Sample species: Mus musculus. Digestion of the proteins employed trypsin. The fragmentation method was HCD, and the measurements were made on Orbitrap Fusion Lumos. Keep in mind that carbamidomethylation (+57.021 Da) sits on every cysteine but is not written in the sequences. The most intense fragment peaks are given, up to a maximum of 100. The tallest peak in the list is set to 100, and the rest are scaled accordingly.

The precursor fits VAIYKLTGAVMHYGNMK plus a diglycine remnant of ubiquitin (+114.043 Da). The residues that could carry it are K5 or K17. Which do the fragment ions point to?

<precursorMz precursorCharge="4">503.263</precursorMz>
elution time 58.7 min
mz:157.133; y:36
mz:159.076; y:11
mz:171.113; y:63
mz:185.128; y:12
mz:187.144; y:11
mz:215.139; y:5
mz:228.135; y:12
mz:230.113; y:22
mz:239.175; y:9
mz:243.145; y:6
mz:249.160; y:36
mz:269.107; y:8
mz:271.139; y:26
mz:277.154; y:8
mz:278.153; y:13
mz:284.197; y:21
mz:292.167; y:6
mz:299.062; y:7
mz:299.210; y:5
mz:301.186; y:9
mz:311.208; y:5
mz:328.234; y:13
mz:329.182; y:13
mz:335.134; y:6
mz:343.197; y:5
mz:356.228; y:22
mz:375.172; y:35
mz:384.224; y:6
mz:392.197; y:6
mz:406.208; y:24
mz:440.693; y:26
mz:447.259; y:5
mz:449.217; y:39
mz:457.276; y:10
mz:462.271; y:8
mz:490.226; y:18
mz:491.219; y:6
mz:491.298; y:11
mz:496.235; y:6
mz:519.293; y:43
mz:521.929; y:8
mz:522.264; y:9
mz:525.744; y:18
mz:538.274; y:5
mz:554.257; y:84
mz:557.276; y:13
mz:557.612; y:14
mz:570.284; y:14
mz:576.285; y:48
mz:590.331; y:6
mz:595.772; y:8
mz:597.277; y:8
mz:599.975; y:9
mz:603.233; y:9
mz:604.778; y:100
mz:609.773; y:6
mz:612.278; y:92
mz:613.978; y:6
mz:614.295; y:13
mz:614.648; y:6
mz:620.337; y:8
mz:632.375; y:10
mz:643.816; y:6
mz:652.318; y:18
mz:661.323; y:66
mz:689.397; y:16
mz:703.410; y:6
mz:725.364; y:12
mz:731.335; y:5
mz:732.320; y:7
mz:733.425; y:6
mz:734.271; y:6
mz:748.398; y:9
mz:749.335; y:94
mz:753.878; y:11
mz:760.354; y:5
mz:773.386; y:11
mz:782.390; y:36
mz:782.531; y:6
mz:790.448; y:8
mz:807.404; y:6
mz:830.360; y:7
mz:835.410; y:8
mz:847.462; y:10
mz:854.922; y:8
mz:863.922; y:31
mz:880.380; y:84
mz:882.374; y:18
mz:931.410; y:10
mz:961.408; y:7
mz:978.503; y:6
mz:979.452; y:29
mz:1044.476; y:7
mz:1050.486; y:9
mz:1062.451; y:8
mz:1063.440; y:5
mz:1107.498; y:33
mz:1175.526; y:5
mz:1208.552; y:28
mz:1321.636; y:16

Ion(s) y11^2+ at 604.778, y5 at 612.278 and y6 at 749.335: match for K5, no match for K17. Localized to K5: VAIYK[GG]LTGAVMHYGNMK.

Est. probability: 0.99
Fragment ions: 157.133: AI-28 internal; 159.076: TG internal; 171.113: b2; 185.128: AI internal; 187.144: LT-28 internal; 215.139: LT internal; 228.135: GAV internal; 230.113: TGA internal; 249.160: IY-28 internal; 269.107: MH internal; 277.154: IY internal; 278.153: y2; 284.197: b3; 328.234: K[GG]L-28 internal; 329.182: TGAV internal; 335.134: YGN internal; 343.197: LTGA internal; 356.228: K[GG]L internal; 375.172: y6^2+; 392.197: y3; 406.208: YK[GG] internal; 440.693: y7^2+; 447.259: b4; 449.217: y4; 457.276: K[GG]LT internal; 490.226: y8^2+; 519.293: IYK[GG] internal; 521.929: y13^3+; 522.264: y13^3+ iso1; 525.744: y9^2+; 554.257: y10^2+; 576.285: y14^3+; 590.331: AIYK[GG] internal; 595.772: y11-18^2+; 604.778: y11^2+; 612.278: y5; 613.978: y15^3+; 620.337: YK[GG]LT internal; 632.375: IYK[GG]L internal; 652.318: y12-18^2+; 661.323: y12^2+; 689.397: b5; 732.320: y6-17; 749.335: y6; 773.386: y13-18^2+; 782.390: y13^2+; 854.922: y14-18^2+; 863.922: y14^2+; 880.380: y7; 979.452: y8; 1050.486: y9; 1107.498: y10; 1208.552: y11; 1321.636: y12